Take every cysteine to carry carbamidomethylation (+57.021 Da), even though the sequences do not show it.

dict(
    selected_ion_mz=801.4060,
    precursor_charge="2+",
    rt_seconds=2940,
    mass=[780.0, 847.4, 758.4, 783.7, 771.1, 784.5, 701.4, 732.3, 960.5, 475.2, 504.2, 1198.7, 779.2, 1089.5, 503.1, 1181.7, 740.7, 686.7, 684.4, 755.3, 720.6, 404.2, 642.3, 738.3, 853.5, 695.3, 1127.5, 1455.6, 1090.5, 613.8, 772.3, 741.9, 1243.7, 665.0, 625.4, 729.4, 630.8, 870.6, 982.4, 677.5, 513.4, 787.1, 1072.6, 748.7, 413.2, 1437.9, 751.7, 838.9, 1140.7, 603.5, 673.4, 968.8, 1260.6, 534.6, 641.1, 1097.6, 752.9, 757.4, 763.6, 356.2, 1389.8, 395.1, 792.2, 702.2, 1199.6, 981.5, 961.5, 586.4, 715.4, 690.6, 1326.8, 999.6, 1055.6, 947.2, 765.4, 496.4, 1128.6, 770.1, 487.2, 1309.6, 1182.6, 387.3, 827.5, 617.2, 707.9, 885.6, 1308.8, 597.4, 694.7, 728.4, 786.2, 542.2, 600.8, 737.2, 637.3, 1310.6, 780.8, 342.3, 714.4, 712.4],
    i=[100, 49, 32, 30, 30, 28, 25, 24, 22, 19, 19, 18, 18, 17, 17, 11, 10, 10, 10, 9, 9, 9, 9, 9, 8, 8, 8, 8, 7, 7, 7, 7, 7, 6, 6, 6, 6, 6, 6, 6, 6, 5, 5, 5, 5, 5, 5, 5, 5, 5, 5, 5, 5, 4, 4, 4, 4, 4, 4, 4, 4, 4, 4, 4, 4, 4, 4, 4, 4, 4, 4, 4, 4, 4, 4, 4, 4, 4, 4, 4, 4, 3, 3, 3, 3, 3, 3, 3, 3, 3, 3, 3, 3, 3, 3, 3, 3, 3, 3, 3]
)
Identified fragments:
  404.2 y3 +QEK
  475.2 y4 +A
  732.3 y6 +EQ
  847.4 y7 +D
  960.5 y8 +L
  1089.5 y9 +E
  1260.6 y10 +K(+43.01)
  695.3 y11^2 +E
  342.3 b3 +VIE
  513.4 b4 +K(+43.01)
  642.3 b5 +E
  755.3 b6 +L
  870.6 b7 +D
  999.6 b8 +E
  1127.5 b9 +Q
  1198.7 b10 +A
  387.3 y3-NH3
  586.4 y5-NH3
  714.4 y6-H2O
  715.4 y6-NH3
  496.4 b4-NH3
  625.4 b5-NH3
  853.5 b7-NH3
  981.5 b8-H2O
  982.4 b8-NH3
  1309.6 b11-NH3
  961.5 y8 iso1
  1090.5 y9 iso1
  1128.6 b9 iso1
  1199.6 b10 iso1
  1310.6 b11-NH3 iso1
Best match: VIEK(+43.01)ELDEQAQEK [highly likely]
PTMs: carbamylation on K4
Precursor mass error: +1.9 ppm
Matched intensity: 32%
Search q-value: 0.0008
Protein match: ATP synthase subunit b (atpF, P37814)
Organism: Bacillus subtilis
Order not shown by the fragments: V1-I2, Q11-K13

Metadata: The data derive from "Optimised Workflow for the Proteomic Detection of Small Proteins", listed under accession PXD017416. Species of origin: Bacillus subtilis subsp. subtilis str. 168. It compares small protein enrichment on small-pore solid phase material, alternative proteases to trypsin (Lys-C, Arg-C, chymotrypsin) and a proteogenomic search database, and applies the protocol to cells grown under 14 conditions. Experimental condition: strain: 168 trp+; material: cells; extract: Lys-C digest; method: LTQ Orbitrap Elite, CID. Digestion enzyme: trypsin. The data were collected using CID fragmentation. Fragment m/z values are accurate only to about 0.5.